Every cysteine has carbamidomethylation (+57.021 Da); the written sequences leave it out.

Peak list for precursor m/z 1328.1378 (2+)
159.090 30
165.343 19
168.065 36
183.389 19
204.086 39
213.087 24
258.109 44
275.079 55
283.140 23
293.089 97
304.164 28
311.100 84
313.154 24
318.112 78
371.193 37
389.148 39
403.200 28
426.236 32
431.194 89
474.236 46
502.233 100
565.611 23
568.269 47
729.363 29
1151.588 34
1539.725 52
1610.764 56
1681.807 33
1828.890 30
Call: ADMIAIPDFAAGAMENWGLITYRE
Probability: 90%
Modifications: none; Monoisotopic mass: 2654.2509 Da; Error: +3.8 ppm; Bonds covered: 10 of 23; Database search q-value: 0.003; Precursor neutral mass: 2654.261 Da; Order taken from the database: A1-M3, I6-D8, G12-E15, N16-I20, T21-Y22, R23-E24
Peak identities: 159.090: W immonium; 213.087: int PD; 304.164: y2; 318.112: b3; 389.148: int GAME; 403.200: a4; 431.194: b4; 474.236: a5; 502.233: b5; 568.269: y4; 1151.588: y9; 1539.725: y13; 1610.764: y14; 1681.807: y15; 1828.890: y16

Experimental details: The sample: organism: Meandrina meandrites; material: coral nubbin (tissue with skeleton). The digest was prepared with trypsin. Data acquired on Orbitrap Fusion Lumos.